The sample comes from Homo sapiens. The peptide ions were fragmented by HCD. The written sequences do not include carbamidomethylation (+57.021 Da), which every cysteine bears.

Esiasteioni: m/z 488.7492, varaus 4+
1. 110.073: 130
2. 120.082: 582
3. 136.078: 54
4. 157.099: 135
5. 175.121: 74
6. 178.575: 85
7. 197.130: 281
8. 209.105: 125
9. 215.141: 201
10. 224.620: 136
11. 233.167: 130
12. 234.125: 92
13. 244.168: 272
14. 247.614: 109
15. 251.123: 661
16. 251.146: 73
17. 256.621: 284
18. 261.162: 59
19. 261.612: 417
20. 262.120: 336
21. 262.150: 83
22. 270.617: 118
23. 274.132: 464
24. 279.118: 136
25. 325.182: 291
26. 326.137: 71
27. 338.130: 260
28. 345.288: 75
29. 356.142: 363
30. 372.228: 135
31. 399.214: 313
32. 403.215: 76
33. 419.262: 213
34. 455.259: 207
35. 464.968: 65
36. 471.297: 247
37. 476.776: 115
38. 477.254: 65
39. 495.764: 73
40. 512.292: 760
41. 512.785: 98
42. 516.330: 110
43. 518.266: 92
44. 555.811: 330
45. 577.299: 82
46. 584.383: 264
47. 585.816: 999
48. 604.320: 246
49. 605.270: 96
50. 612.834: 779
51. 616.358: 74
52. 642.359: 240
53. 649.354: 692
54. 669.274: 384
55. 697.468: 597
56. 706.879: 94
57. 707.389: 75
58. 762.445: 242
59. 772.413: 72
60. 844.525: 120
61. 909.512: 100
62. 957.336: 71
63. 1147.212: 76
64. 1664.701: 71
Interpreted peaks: 175.12 y1, 262.15 y2, 399.21 y3, 512.29 y4, 649.35 y5, 325.18 y5^2, 762.45 y6, 909.51 y7, 455.26 y7^2, 585.82 y9^2, 642.36 y10^2, 706.88 y11^2, 209.11 b2, 356.14 b3, 178.58 b3^2, 270.62 b5^2, 669.27 b6, 577.30 y9-NH3^2, 338.13 b3-H2O, 261.61 b5-H2O^2, 605.27 b6-CH4SO, 326.14 b6-H2O^2, 233.17 int IF-CO, 234.13 int FN-CO, 261.16 int IF, 262.12 int FN, 110.07 imm H, 120.08 imm F
Putative peptide: HAM[Oxidation]PSEIFNFLHLHSR (99%)
Mass error: +7.9 ppm | Intensity explained: 52% | Cleavages seen: 12 of 15 | Source protein: Alpha-2,8-sialyltransferase 8E (ST8SIA5, O15466) | Precursor neutral mass: 1950.968 Da